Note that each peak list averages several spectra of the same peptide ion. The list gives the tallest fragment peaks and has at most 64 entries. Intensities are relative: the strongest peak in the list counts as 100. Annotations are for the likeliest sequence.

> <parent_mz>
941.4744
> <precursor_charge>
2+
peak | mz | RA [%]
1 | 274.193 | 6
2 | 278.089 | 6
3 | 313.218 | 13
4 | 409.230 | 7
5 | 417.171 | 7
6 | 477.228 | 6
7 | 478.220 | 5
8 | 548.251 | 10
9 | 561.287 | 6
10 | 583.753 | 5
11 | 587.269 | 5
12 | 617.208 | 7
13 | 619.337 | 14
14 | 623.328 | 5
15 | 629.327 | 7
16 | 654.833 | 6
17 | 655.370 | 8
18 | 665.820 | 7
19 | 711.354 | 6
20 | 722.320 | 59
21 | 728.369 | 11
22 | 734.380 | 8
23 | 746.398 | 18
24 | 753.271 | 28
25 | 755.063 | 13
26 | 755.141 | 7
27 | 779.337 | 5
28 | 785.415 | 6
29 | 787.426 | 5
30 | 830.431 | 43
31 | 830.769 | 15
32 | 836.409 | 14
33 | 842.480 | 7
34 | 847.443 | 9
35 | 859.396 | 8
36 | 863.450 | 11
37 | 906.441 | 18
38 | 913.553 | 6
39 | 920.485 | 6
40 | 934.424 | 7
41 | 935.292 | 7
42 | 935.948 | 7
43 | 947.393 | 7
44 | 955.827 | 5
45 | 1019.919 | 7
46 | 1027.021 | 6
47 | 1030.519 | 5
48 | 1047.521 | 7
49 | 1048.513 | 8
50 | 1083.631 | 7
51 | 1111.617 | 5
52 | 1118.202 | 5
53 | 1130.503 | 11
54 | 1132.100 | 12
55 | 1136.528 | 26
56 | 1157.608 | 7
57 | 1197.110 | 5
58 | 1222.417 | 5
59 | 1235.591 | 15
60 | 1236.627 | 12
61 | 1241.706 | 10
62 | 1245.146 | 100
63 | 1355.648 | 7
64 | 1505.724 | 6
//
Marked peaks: 477.23: b4+, 629.33: b6-H2O+, 722.32: y6+, 746.40: b7+, 847.44: b8+, 906.44: y8+, 1047.52: b10+, 1048.51: b10+ isotope, 1136.53: y10+, 1235.59: y11+, 1355.65: b13-NH3+
Leading candidate: VTFEGLVTEALPN[Deamidated]GMFR
Estimated confidence: 90%
Modifications: deamidation on N13 | Formula: C85H132N20O26S | Calculated mass: 1880.9342 Da | From protein: Translation initiation factor IF-1, chloroplastic (infA, P46618) | Position in protein: 18-34 | Species: Zea mays | Residues the ladder does not order: V1-E4, G5-L6, P12-R17

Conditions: The sample derives from Zea mays. Spectra were acquired by CID fragmentation.